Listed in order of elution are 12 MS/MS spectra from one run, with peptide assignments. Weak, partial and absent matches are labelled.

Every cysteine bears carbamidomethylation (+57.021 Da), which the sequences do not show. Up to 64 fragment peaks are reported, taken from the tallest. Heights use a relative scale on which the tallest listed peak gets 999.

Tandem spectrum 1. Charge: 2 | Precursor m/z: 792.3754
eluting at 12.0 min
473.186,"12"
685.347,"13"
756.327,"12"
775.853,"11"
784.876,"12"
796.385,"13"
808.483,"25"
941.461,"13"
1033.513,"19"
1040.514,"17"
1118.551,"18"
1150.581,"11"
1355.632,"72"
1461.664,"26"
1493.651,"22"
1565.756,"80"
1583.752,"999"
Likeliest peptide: EVDEAVQQIHGACK (0.90)
Explained intensity: 83%
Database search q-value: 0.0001
Neutral mass: 1582.736 Da
Residues whose order the peaks leave open: E1-V2, D3-E4, I9-K14
What each peak is: 685.347 [y6] | 941.461 [y8 +QQ] | 1040.514 [y9 +V] | 1355.632 [y12 +DEA] | 473.186 [b4] | 796.385 [y7-NH3] | 1583.752 [prec]

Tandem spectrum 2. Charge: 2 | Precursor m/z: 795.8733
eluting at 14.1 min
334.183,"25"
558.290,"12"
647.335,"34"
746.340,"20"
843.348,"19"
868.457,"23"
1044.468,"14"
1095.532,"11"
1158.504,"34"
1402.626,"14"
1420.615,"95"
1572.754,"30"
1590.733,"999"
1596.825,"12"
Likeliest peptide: VAYVDTVEHEDGEK (0.90)
Explained intensity: 88%
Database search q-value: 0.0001
Neutral mass: 1589.732 Da
Residues whose order the peaks leave open: Y3-V4, D5-V7, E8-K14
What each peak is: 843.348 [y7] | 1158.504 [y10 +DTV] | 1420.615 [y12 +YV] | 746.340 [y13^2 +A] | 1402.626 [y12-H2O] | 1590.733 [prec]

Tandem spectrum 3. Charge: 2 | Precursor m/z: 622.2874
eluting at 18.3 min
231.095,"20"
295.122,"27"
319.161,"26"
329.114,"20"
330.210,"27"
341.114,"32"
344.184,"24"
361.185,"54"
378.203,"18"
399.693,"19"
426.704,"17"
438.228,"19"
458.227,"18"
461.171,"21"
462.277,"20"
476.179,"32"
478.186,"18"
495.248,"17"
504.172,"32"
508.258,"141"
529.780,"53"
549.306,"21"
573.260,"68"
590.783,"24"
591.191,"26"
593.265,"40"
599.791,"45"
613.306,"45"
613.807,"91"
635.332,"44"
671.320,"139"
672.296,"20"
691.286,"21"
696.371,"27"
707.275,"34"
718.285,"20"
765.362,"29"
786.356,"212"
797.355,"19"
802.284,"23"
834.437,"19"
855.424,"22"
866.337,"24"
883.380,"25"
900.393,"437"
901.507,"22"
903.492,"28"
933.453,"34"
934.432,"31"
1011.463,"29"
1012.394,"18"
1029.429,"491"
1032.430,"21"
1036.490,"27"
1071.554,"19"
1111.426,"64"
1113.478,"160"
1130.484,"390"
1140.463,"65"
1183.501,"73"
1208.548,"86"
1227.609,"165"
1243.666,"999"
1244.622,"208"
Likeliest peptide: LTENDYFGER (0.99)
Explained intensity: 40%
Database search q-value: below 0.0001
Neutral mass: 1242.560 Da
Residues whose order the peaks leave open: G8-R10
What each peak is: 361.185 [y3 +GER] | 508.258 [y4 +F] | 671.320 [y5 +Y] | 786.356 [y6 +D] | 900.393 [y7 +N] | 1029.429 [y8 +E] | 1130.484 [y9 +T] | 344.184 [b3 +LTE] | 458.227 [b4 +N] | 573.260 [b5 +D] | 883.380 [b7 +YF] | 1012.394 [y8-NH3]

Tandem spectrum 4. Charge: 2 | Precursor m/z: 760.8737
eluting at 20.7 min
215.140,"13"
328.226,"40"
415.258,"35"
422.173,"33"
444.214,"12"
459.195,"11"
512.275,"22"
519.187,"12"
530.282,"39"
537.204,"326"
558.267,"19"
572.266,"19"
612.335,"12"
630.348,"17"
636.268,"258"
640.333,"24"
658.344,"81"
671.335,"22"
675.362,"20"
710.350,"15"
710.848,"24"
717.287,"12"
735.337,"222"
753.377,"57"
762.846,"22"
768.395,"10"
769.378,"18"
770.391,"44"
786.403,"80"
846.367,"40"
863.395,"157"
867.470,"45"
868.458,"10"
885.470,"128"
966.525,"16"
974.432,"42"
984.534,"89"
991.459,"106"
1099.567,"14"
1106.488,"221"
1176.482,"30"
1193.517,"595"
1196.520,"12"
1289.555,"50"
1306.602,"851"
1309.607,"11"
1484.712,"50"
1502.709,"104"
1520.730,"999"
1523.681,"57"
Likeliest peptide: TLISDQGEM[+15.9949]AGNLR (0.65); or TLISQDGEM[+15.9949]AGNLR (0.10); or something unlisted (0.25)
The order of two neighbouring residues is in doubt.
Neutral mass: 1519.733 Da
What each peak is (top candidate): 863.395 [y8] | 1106.488 [y10 +DQ] | 1193.517 [y11 +S] | 1306.602 [y12 +I] | 710.350 [y13^2 +L] | 215.140 [b2 +TL] | 328.226 [b3 +I] | 415.258 [b4 +S] | 530.282 [b5 +D] | 658.344 [b6 +Q] | 991.459 [b9 +GEM[+15.9949]] | 846.367 [y8-NH3] | 1176.482 [y11-NH3] | 1289.555 [y12-NH3] | 512.275 [b5-H2O] | 640.333 [b6-H2O] | 974.432 [b9-NH3] | 630.348 [a6] | 710.848 [y13^2 iso1]

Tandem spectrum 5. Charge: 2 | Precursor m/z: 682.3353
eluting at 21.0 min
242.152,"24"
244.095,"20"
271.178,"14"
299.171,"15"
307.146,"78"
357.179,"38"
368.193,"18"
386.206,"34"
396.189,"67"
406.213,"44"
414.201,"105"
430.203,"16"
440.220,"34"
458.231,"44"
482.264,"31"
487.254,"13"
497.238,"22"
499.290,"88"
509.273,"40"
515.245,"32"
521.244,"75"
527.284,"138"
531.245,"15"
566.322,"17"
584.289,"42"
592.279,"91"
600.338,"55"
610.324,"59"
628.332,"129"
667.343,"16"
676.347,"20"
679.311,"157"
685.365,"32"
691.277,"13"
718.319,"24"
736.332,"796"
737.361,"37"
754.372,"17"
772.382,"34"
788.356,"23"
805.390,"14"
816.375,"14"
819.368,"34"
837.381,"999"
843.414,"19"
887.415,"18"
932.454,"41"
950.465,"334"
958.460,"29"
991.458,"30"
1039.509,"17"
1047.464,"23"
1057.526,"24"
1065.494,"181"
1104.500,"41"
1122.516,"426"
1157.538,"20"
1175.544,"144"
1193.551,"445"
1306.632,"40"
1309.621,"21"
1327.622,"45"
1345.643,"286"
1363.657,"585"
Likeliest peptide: GLAGDLTGSADVCK (0.50); or GLAGDITGSADVCK (0.50)
The I/L forms fit the peaks equally well.
Neutral mass: 1362.656 Da
What each peak is (top candidate): 307.146 [y2 +CK] | 406.213 [y3 +V] | 521.244 [y4 +D] | 592.279 [y5 +A] | 679.311 [y6 +S] | 736.332 [y7 +G] | 837.381 [y8 +T] | 950.465 [y9 +L] | 1065.494 [y10 +D] | 1122.516 [y11 +G] | 1193.551 [y12 +A] | 1306.632 [y13 +L] | 242.152 [b3 +GLA] | 299.171 [b4 +G] | 414.201 [b5 +D] | 527.284 [b6 +L] | 628.332 [b7 +T] | 772.382 [b9 +GS] | 843.414 [b10 +A] | 958.460 [b11 +D] | 1057.526 [b12 +V] | 718.319 [y7-H2O] | 819.368 [y8-H2O] | 932.454 [y9-H2O] | 1104.500 [y11-H2O] | 1175.544 [y12-H2O] | 396.189 [b5-H2O] | 509.273 [b6-H2O] | 610.324 [b7-H2O] | 667.343 [b8-H2O] | 754.372 [b9-H2O] | 1039.509 [b12-H2O] | 271.178 [a4] | 386.206 [a5] | 499.290 [a6] | 600.338 [a7] | 1363.657 [prec] | 244.095 [int AGD] | 357.179 [int LAGD]

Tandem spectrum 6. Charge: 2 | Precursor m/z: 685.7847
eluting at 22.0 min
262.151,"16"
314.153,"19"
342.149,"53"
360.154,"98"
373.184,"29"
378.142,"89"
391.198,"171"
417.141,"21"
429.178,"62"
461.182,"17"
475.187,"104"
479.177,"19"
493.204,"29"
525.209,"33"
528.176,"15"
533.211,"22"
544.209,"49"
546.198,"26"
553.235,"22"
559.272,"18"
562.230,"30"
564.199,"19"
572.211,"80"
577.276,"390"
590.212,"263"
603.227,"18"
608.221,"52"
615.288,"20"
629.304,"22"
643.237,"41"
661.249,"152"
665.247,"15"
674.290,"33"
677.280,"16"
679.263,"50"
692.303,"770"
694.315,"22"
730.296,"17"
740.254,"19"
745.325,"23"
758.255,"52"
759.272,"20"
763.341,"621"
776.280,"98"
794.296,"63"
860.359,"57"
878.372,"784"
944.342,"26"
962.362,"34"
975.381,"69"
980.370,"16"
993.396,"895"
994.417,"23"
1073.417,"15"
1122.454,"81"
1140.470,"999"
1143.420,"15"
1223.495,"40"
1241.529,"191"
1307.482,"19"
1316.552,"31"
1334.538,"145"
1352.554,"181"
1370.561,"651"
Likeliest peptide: ETFDDADWESR (0.99)
Explained intensity: 85%
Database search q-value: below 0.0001
Neutral mass: 1369.555 Da
Residues whose order the peaks leave open: S10-R11
What each peak is: 262.151 [y2 +SR] | 391.198 [y3 +E] | 577.276 [y4 +W] | 692.303 [y5 +D] | 763.341 [y6 +A] | 878.372 [y7 +D] | 993.396 [y8 +D] | 1140.470 [y9 +F] | 1241.529 [y10 +T] | 493.204 [b4] | 608.221 [b5 +D] | 679.263 [b6 +A] | 794.296 [b7 +D] | 980.370 [b8 +W] | 373.184 [y3-H2O] | 559.272 [y4-H2O] | 674.290 [y5-H2O] | 745.325 [y6-H2O] | 860.359 [y7-H2O] | 975.381 [y8-H2O] | 1122.454 [y9-H2O] | 562.230 [y9-NH3^2] | 1223.495 [y10-H2O] | 360.154 [b3-H2O] | 475.187 [b4-H2O] | 590.212 [b5-H2O] | 661.249 [b6-H2O] | 776.280 [b7-H2O] | 962.362 [b8-H2O] | 677.280 [prec-NH3^2] | 1370.561 [prec] | 479.177 [int TFDD]

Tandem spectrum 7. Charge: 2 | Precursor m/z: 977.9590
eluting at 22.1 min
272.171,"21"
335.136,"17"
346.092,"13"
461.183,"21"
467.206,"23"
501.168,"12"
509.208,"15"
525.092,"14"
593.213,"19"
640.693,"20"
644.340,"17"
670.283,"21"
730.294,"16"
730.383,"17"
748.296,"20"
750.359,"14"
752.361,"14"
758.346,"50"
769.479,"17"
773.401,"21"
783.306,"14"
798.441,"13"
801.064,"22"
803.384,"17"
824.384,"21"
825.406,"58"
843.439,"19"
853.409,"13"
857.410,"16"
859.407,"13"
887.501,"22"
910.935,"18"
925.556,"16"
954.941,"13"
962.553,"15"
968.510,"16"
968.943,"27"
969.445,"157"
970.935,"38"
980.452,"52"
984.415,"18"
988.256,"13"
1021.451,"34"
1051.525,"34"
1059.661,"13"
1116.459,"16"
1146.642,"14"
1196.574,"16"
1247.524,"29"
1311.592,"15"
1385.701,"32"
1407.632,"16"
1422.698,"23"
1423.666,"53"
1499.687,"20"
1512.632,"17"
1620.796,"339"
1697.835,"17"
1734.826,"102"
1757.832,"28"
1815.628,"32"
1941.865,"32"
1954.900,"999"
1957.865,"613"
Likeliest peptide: GYNPTPGAFTAQNSYNPR (0.90)
Explained intensity: 51%
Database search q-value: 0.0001
Neutral mass: 1953.903 Da
Residues whose order the peaks leave open: G1-Y2, P4-T5, P6-A8, F9-Q12, N13-N16, P17-R18
What each peak is: 272.171 [y2 +PR] | 750.359 [y6] | 1422.698 [y13] | 1620.796 [y15 +PT] | 1734.826 [y16 +N] | 335.136 [b3 +GYN] | 758.346 [b8] | 859.407 [y16-NH3^2] | 670.283 [b7-NH3] | 968.943 [prec-H2O^2] | 969.445 [prec-NH3^2] | 1954.900 [prec]

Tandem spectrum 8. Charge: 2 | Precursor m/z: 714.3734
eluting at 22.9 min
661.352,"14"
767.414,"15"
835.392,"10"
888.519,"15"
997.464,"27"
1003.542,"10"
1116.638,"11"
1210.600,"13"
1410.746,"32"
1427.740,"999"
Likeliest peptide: [-17.0265]-QAELDKVNTLDAK (0.90)
Explained intensity: 93%
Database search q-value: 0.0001
Neutral mass: 1426.732 Da
Residues whose order the peaks leave open: Q1-E3, K6-V7, N8-D11, A12-K13
What each peak is: 661.352 [y6] | 888.519 [y8 +KV] | 1003.542 [y9 +D] | 1116.638 [y10 +L] | 1210.600 [b11] | 1427.740 [prec]

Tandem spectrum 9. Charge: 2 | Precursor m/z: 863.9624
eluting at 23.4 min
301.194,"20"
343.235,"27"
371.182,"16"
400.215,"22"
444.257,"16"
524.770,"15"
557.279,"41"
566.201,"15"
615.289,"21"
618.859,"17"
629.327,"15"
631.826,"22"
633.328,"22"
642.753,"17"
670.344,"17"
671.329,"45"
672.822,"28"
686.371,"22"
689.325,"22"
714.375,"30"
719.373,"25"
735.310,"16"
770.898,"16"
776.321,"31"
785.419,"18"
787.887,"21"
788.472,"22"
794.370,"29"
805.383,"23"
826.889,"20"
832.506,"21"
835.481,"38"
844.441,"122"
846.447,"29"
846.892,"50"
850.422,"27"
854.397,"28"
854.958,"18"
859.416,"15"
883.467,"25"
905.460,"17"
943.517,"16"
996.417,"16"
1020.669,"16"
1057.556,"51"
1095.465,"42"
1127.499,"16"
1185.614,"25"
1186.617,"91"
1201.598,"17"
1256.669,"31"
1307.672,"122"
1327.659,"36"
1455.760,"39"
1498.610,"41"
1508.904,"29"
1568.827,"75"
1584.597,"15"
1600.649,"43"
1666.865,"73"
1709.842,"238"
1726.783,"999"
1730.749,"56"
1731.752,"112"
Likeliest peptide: SALQAAQNVGTEDVPVK (0.99)
Explained intensity: 17%
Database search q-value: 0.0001
Neutral mass: 1725.910 Da
Residues whose order the peaks leave open: S1-A2, G10-T11, E12-V14, P15-K17
What each peak is: 343.235 [y3 +PVK] | 686.371 [y6 +EDV] | 844.441 [y8 +GT] | 943.517 [y9 +V] | 1057.556 [y10 +N] | 1185.614 [y11 +Q] | 1256.669 [y12 +A] | 1327.659 [y13 +A] | 1455.760 [y14 +Q] | 1568.827 [y15 +L] | 400.215 [b4] | 670.344 [b7 +AAQ] | 883.467 [b9 +NV] | 719.373 [y14-H2O^2] | 854.958 [prec-H2O^2]

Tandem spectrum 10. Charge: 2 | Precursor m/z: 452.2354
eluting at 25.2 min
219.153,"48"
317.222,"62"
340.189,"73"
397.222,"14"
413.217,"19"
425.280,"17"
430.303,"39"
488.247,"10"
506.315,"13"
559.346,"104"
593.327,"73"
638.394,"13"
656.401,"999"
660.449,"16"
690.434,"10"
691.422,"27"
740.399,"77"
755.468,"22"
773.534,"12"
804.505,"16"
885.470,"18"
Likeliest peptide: YFFEAVK (0.90)
Explained intensity: 13%
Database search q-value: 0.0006
Neutral mass: 902.456 Da
Residues whose order the peaks leave open: F3-E4, A5-K7
What each peak is: 317.222 [y3 +AVK] | 593.327 [y5 +FE] | 740.399 [y6 +F]
Another precursor seems to contribute: FVPEIIGK, 2+, precursor 451.77. Ions: 430.303 [y4] | 559.346 [y5] | 656.401 [y6] | 755.468 [y7]

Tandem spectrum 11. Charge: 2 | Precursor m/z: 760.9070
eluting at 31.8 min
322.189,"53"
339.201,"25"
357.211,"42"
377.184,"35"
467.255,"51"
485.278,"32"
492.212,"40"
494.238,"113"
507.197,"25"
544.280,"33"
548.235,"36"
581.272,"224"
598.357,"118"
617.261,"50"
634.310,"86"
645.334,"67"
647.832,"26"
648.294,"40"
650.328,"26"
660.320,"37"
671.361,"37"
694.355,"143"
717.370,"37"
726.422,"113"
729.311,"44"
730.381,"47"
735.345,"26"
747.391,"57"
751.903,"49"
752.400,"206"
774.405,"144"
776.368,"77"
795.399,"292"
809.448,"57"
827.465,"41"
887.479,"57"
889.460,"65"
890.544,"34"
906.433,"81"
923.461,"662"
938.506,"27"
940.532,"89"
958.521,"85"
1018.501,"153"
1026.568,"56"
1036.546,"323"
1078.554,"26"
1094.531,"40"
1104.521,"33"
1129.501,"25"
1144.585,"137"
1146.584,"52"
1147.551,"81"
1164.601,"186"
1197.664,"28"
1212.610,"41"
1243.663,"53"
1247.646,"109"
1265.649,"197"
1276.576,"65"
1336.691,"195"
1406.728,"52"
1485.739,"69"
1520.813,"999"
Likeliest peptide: ALATQLQTLSGDFR (0.99)
Explained intensity: 67%
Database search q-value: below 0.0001
Neutral mass: 1519.799 Da
Residues whose order the peaks leave open: A1-L2, G11-D12, F13-R14
What each peak is: 322.189 [y2 +FR] | 494.238 [y4 +GD] | 581.272 [y5 +S] | 694.355 [y6 +L] | 795.399 [y7 +T] | 923.461 [y8 +Q] | 1036.546 [y9 +L] | 1164.601 [y10 +Q] | 1265.649 [y11 +T] | 1336.691 [y12 +A] | 357.211 [b4] | 485.278 [b5 +Q] | 598.357 [b6 +L] | 726.422 [b7 +Q] | 827.465 [b8 +T] | 906.433 [y8-NH3] | 1146.584 [y10-H2O] | 1247.646 [y11-H2O] | 339.201 [b4-H2O] | 467.255 [b5-H2O] | 809.448 [b8-H2O] | 751.903 [prec-H2O^2] | 752.400 [prec-NH3^2] | 1520.813 [prec]

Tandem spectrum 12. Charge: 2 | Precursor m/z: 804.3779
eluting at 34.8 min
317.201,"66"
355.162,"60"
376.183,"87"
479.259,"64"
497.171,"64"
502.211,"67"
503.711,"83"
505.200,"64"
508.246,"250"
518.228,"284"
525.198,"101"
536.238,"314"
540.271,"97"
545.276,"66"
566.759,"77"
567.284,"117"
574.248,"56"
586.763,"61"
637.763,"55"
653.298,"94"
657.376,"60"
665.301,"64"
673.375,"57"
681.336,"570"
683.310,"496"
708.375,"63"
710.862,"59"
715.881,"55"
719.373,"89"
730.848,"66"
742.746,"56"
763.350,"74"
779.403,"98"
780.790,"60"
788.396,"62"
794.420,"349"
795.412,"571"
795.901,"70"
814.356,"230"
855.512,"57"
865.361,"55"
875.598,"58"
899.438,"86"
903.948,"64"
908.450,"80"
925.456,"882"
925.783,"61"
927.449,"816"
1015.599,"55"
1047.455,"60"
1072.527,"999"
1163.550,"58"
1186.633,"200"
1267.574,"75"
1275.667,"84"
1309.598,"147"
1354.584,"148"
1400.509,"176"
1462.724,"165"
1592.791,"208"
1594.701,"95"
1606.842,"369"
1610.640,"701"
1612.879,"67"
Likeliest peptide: GSYDLFMLNSYAAR (0.90)
Explained intensity: 51%
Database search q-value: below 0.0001
Neutral mass: 1606.741 Da
Residues whose order the peaks leave open: G1-L5, S10-Y11, A12-R14
What each peak is: 317.201 [y3 +AAR] | 567.284 [y5 +SY] | 681.336 [y6 +N] | 794.420 [y7 +L] | 925.456 [y8 +M] | 1072.527 [y9 +F] | 536.238 [b5] | 683.310 [b6 +F] | 814.356 [b7 +M] | 927.449 [b8 +L] | 908.450 [y8-NH3] | 518.228 [b5-H2O] | 665.301 [b6-H2O] | 508.246 [a5] | 899.438 [a8]

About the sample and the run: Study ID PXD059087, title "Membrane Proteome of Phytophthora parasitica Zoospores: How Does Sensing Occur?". Sample species: Phytophthora nicotianae. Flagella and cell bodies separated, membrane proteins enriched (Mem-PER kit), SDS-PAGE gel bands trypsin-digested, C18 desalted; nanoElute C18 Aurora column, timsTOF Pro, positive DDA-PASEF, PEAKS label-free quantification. Sample conditions: material: zoospore flagella membrane fraction; time: zoospore stage; medium: V8 liquid medium, then 2% water agar for 7 days, zoospores released in water; extract: membrane-enriched (Mem-PER), SDS-PAGE gel band in-gel tryptic digest. The protease here was trypsin. Mass spectrometer: timsTOF Pro.